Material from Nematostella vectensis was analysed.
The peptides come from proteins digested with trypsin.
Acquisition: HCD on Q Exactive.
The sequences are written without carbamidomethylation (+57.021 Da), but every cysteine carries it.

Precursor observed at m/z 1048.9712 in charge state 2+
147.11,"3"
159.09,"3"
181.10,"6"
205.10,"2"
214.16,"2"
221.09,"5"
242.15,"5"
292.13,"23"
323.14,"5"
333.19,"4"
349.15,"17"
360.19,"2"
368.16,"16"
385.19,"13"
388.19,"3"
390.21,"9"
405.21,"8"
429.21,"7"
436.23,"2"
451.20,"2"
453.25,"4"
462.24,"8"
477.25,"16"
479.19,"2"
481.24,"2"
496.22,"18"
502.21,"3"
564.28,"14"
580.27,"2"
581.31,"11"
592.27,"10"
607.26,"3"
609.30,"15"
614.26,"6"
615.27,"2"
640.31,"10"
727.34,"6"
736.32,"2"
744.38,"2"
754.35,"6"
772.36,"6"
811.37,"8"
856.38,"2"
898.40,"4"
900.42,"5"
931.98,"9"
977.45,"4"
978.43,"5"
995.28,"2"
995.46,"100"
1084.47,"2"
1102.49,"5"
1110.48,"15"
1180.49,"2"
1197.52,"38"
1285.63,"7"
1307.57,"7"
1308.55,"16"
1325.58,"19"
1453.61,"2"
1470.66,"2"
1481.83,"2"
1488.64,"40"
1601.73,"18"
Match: FGYQLYQSDPSGNYSGWK
Estimated probability: 99%
Alternatives: none found
Mass error: +0.1 ppm
Intensity explained: 82%
Source protein: Proteasome subunit alpha type-4 (NEMVEDRAFT_v1g148426, A7T700)
Location: 39-56
Precursor neutral mass: 2095.928 Da
Cleavage: one end was not made by the enzyme
Residues whose order the peaks leave open: F1-G2
What each peak is:
147.11 → y1
159.09 → imm W
205.10 → b2
214.16 → int(QL-CO)
221.09 → int(GY)
242.15 → int(QL)
292.13 → int(YQ)
333.19 → y2
349.15 → int(GYQ)
368.16 → b3
390.21 → y3
405.21 → int(YQL)
462.24 → int(GYQL)
477.25 → y4
479.19 → b4-NH3
496.22 → b4
581.31 → a5
592.27 → b5-NH3
609.30 → b5
640.31 → y5
736.32 → y13-NH3²⁺
744.38 → a6
754.35 → y6
772.36 → b6
811.37 → y7
856.38 → y15-H2O²⁺
898.40 → y8
900.42 → b7
977.45 → y9-H2O
978.43 → y9-NH3
995.46 → y9
1084.47 → b9-H2O
1102.49 → b9
1110.48 → y10
1180.49 → y11-NH3
1197.52 → y11
1307.57 → y12-H2O
1308.55 → y12-NH3
1325.58 → y12
1488.64 → y13
1601.73 → y14